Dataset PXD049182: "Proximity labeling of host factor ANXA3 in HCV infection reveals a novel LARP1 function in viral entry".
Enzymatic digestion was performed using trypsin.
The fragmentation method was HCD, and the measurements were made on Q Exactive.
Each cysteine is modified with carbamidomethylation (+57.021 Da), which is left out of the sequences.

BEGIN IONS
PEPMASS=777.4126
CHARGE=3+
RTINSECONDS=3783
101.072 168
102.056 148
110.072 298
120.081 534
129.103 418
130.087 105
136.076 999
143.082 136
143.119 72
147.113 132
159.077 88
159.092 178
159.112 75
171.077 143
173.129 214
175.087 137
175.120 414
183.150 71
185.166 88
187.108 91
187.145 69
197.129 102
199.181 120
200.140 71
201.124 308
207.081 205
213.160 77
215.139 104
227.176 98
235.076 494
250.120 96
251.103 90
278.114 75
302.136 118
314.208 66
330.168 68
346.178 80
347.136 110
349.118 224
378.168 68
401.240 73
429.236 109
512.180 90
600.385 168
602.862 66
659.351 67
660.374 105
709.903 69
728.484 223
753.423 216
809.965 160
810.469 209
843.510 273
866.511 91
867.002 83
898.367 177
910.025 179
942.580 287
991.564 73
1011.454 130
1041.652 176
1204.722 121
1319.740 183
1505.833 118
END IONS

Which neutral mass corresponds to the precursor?
The m/z less the proton mass (1.00728), all multiplied by 3, is 2329.216 Da.

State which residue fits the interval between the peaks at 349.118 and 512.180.
The separation is 163.062, consistent with tyrosine (Y) at residue mass 163.063.

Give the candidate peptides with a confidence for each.
* M(ox)SNYSLLSVDYVVDKAQLLR (confidence 0.99)

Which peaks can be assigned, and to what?
101.072 is Q immonium; 136.076 is Y immonium; 159.112 is internal SV-CO; 171.077 is b2-CH4SO; 173.129 is internal SL-CO; 175.120 is y1; 187.108 is internal SV; 199.181 is internal LL-CO; 200.140 is internal KA; 201.124 is internal SL; 207.081 is a2; 227.176 is internal LL; 235.076 is b2; 250.120 is internal NY-CO; 251.103 is internal YS; 278.114 is internal NY; 302.136 is internal SVD; 314.208 is internal SLL; 349.118 is b3; 378.168 is internal VDY; 401.240 is internal SLLS; 512.180 is b4; 600.385 is y5; 602.862 is y10++; 660.374 is y11++; 709.903 is y12++; 728.484 is y6; 753.423 is y13++; 809.965 is y14++; 810.469 is y14++ iso1; 843.510 is y7; 866.511 is y15++; 910.025 is y16++; 942.580 is y8; 991.564 is y17++; 1041.652 is y9; 1204.722 is y10; 1319.740 is y11; 1505.833 is y13

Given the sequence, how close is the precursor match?
The mass error is +7.4 ppm, as the calculated m/z is 777.4069.

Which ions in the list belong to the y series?
y1, y5, y6, y7, y8, y9, y10, y11, y12, y13, y14, y15, y16 and y17.

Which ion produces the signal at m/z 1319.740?
m/z 1319.740: y11, the last 11 residues (DYVVDKAQLLR), charge 1+.